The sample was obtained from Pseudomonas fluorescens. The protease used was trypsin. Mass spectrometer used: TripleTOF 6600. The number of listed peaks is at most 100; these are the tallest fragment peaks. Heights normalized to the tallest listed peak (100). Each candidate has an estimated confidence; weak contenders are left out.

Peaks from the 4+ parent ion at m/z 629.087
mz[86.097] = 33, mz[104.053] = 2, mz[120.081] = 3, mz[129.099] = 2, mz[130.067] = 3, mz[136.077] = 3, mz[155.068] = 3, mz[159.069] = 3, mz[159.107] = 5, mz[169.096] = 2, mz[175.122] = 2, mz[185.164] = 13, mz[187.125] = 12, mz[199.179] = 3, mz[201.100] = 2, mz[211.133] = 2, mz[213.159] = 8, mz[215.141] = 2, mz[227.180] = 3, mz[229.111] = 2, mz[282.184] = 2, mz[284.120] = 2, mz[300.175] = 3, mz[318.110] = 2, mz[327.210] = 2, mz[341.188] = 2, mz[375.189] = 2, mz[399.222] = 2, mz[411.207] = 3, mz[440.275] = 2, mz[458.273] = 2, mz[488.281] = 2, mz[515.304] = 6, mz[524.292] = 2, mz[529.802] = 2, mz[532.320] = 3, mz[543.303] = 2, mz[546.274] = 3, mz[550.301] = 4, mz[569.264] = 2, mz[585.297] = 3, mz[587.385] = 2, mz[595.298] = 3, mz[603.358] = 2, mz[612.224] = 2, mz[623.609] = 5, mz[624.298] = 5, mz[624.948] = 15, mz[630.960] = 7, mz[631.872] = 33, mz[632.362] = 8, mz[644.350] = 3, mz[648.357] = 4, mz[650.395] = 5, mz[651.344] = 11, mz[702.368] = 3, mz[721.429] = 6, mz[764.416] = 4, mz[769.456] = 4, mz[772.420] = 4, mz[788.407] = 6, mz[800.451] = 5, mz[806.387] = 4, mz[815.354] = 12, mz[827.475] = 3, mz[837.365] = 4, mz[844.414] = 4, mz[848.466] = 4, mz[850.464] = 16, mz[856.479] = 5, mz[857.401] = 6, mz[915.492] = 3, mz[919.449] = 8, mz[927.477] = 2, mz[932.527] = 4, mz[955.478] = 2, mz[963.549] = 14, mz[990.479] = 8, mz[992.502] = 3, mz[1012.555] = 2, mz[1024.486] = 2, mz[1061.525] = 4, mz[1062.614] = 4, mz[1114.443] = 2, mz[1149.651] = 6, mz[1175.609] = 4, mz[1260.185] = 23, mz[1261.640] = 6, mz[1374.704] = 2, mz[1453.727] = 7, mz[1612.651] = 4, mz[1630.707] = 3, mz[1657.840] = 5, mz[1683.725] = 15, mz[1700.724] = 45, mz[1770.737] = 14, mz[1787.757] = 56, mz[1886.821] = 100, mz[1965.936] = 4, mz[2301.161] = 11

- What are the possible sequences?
  1) VIDAMVKVPDALSLAAMHYLAER - 99%

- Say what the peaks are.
  175.12 -> y1 +R | 488.28 -> y4 +LAE | 651.34 -> y5 +Y | 788.41 -> y6 +H | 919.45 -> y7 +M | 990.48 -> y8 +A | 1061.53 -> y9 +A | 1261.64 -> y11 +SL | 1374.70 -> y12 +L | 1657.84 -> y15 +PDA | 2301.16 -> y21 | 213.16 -> b2 +VI | 399.22 -> b4 +DA | 185.16 -> a2 | 86.10 -> imm(L/I) | 104.05 -> imm(M) | 136.08 -> imm(Y)

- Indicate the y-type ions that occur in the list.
  y1, y4, y5, y6, y7, y8, y9, y11, y12, y15 and y21.